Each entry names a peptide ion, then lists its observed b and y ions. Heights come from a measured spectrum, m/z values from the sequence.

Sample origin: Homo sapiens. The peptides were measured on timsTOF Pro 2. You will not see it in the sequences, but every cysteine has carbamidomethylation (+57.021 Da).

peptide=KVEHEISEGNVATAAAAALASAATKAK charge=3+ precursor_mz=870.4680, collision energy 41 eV
357.213 357 b3
537.319 696 y12(2+)
562.273 660 b10(2+)
589.367 850 y6
611.807 999 b11(2+)
623.315 488 b5
658.880 714 y15(2+)
676.399 541 y7
694.399 440 y16(2+)
697.849 731 b13(2+)
736.399 268 b6
747.436 725 y8
768.886 672 b15(2+)
804.405 714 b16(2+)
839.923 458 b17(2+)
860.520 523 y9
875.442 714 b18(2+)
931.557 874 y10
931.984 285 b19(2+)
937.503 833 y21(2+)
952.473 613 b8
994.045 339 y22(2+)
1002.594 363 y11
1073.631 232 y12
1123.538 809 b10
1144.668 482 y13
1232.146 660 b26(2+)
1387.790 589 y16

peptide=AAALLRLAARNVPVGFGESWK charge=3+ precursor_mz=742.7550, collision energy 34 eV
327.203 715 b4
333.192 999 y2
561.349 244 b11(2+)
610.309 828 y11(2+)
737.454 634 b15(2+)
810.378 447 y7
839.499 959 b17(2+)
851.546 812 b9
904.021 901 b18(2+)
947.536 162 b19(2+)
1006.499 894 y9
1040.576 422 b20(2+)
1042.592 333 y19(2+)
1219.611 641 y11
1375.712 325 y12

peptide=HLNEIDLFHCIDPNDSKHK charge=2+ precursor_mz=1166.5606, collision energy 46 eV
494.236 837 b4
499.299 486 y4
722.347 837 b6
825.421 225 y7
982.499 999 b8
1053.532 423 y9
1213.563 693 y10
1507.700 342 b12

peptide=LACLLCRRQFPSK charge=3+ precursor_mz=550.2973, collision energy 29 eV
234.145 205 y2
331.198 339 y3
345.159 195 b3
478.266 244 y4
586.313 370 b9(2+)
596.324 342 y9(2+)
652.866 379 y10(2+)
659.847 373 b10(2+)
732.882 608 y11(2+)
751.890 541 b12(2+)
768.400 999 y12(2+)
918.527 257 y7

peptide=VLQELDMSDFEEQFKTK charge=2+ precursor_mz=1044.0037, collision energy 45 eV
248.160 999 y2
523.324 598 y4
583.345 724 b5
651.382 983 y5
698.372 496 b6
829.412 385 b7
1258.595 716 y10
1504.662 527 y12
1617.746 244 y13

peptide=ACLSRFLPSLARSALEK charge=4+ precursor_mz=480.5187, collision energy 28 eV
536.311 999 y10(2+)
547.309 671 y5
588.292 783 b5
608.829 626 b11(2+)
703.410 581 y6
735.361 567 b6
774.447 760 y7
787.954 827 y14(2+)
844.496 276 y15(2+)
848.445 574 b7
974.563 82 y9
1071.616 656 y10

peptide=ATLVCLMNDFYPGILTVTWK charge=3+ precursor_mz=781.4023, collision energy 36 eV
374.224 999 y6(2+)
434.240 416 y3
507.803 666 y9(2+)
533.308 354 y4
545.275 132 b5
634.356 520 y5
658.359 700 b6
747.440 409 y6
789.400 472 b7
860.524 534 y7
917.545 402 y8
1014.598 409 y9
1018.470 569 b9
1165.538 409 b10

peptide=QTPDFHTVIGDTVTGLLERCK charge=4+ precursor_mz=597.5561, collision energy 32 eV
230.114 815 b2
409.731 692 y6(2+)
414.188 553 b7(2+)
438.242 686 y7(2+)
442.193 642 b4
463.245 391 y3
488.766 742 y8(2+)
588.824 636 y10(2+)
592.287 943 y4
674.848 759 y12(2+)
705.371 491 y5
731.390 452 y13(2+)
780.924 524 y14(2+)
818.455 714 y6
831.448 480 y15(2+)
875.477 999 y7
899.978 441 y16(2+)
976.524 385 y8
1031.025 932 y18(2+)
1075.593 463 y9
1176.641 329 y10
1291.667 368 y11

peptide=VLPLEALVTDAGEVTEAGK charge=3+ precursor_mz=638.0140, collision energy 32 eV
404.214 323 y4
505.262 999 y5
552.339 579 b5
604.330 603 y6
623.376 670 b6
733.373 700 y7
736.460 256 b7
790.394 548 y8
835.529 347 b8
850.441 244 y17(2+)
861.431 286 y9
976.458 627 y10
1051.603 55 b10
1077.506 530 y11
1176.574 207 y12

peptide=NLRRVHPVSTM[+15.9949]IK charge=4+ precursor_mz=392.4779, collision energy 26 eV
260.197 485 y2
270.672 795 b4(2+)
384.235 196 b3
388.736 999 b6(2+)
407.232 248 y3
437.262 365 b7(2+)
486.796 394 b8(2+)
508.280 292 y4
530.312 461 b9(2+)
540.336 272 b4
580.836 438 b10(2+)
595.312 780 y5
639.405 330 b5
694.380 622 y6
776.464 149 b6
791.433 248 y7
873.517 175 b7

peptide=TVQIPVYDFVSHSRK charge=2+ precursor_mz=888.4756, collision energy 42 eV
201.123 742 b2
329.182 999 b3
442.266 770 b4
614.337 554 y5
860.474 830 y7
975.501 263 y8
1138.564 466 y9
1237.632 67 y10
1334.685 959 y11
1447.769 682 y12
1473.737 364 b13

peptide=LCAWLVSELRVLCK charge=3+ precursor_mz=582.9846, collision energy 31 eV
274.122 208 b2
307.143 230 y2
345.159 129 b3
420.228 163 y3
459.266 285 y7(2+)
502.781 209 y8(2+)
519.296 178 y4
531.238 263 b4
552.316 279 y9(2+)
608.858 455 y10(2+)
644.323 134 b5
675.397 59 y5
701.897 591 y11(2+)
737.416 999 y12(2+)
788.481 112 y6
817.431 307 y13(2+)
917.524 162 y7
959.466 105 b8
1004.556 257 y8
1103.624 388 y9
1216.708 46 y10
1327.719 130 b11
1402.787 167 y11